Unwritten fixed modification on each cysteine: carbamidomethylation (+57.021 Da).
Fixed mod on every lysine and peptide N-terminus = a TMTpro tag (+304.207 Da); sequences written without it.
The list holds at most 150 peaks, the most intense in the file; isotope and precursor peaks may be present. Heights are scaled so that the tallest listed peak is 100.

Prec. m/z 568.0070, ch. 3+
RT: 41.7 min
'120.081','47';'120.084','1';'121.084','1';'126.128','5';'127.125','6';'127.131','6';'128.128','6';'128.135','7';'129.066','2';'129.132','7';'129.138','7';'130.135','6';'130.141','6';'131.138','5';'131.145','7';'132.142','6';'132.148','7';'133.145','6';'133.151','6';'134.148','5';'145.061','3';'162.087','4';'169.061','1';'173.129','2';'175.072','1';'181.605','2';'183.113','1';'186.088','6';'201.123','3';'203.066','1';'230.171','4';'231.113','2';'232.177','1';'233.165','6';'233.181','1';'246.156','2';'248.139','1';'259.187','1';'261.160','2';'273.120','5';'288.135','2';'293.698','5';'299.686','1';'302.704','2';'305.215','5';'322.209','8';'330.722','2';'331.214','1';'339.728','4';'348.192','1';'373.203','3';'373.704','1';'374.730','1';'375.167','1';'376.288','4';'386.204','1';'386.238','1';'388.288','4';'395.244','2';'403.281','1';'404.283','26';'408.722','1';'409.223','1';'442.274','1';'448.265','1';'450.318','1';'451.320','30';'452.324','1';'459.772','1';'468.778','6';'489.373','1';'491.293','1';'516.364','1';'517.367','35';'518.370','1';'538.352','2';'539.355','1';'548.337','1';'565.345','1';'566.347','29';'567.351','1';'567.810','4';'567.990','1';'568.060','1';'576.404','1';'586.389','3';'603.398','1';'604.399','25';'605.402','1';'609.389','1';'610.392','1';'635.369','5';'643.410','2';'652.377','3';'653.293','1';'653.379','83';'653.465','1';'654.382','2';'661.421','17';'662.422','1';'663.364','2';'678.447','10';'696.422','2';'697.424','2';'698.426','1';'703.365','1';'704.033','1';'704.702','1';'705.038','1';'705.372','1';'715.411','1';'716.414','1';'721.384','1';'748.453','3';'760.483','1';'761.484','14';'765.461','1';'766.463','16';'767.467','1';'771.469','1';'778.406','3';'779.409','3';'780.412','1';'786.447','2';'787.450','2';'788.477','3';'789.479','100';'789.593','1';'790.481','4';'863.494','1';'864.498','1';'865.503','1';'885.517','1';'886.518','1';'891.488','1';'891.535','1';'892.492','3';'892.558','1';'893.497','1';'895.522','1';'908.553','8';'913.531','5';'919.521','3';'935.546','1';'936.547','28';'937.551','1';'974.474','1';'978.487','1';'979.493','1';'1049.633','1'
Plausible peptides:
- VISGQFLSDK	secure
Modifications: only the fixed ones; Calculated monoisotopic mass: 1700.9958 Da; Error: +2.0 ppm; Matched intensity: 82%; Bond coverage: 9 of 9; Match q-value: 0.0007; Observed mass: 1700.999 Da; Residues whose order the peaks leave open: none
Explained peaks:
789.48 b5
653.38 y3
120.08 imm(F)
517.37 b2
451.32 y1
566.35 y2
936.55 b6
404.28 b1
604.40 b3
661.42 b4
766.46 y4
761.48 a5
908.55 a6
128.14 reporter
129.14 reporter
131.15 reporter
129.13 reporter
132.15 reporter
128.13 reporter
132.14 reporter
127.13 reporter
130.14 reporter
133.15 reporter
130.14 reporter
186.09 internal-GQ
127.13 reporter
233.17 internal-FL-CO
133.15 reporter
131.14 reporter
273.12 internal-SGQ
126.13 reporter
305.22 tag ion
134.15 reporter
913.53 y5
635.37 y3-H2O
376.29 a1
790.48 b5 isotope
586.39 b3-H2O
145.06 internal-SG
919.52 b6-NH3
748.45 y4-H2O
201.12 internal-IS
643.41 b4-H2O
654.38 y3 isotope
261.16 internal-FL
173.13 internal-IS-CO
489.37 a2
937.55 b6 isotope
895.52 y5-H2O
771.47 b5-H2O
548.34 y2-H2O
348.19 internal-FLS
452.32 y1 isotope
183.11 internal-IS-H2O
518.37 b2 isotope
605.40 b3 isotope
203.07 internal-SD
767.47 y4 isotope
374.73 y4-H2O++
448.27 y5-H2O++
567.35 y2 isotope
386.20 internal-ISGQ
121.08 imm(F) isotope
175.07 internal-SD-CO
576.40 a3
1049.63 b7
662.42 b4 isotope

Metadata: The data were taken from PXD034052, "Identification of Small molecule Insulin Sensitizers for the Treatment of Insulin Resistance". This one is from Mus musculus. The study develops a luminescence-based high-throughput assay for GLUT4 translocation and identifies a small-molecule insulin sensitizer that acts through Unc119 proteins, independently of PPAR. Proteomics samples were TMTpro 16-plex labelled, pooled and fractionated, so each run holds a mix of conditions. The sample: multiplex: pooled TMTpro-16plex channels of mixed experimental conditions. Proteins were subjected to digestion with trypsin. The instrument was Orbitrap Eclipse, and the fragmentation method was HCD.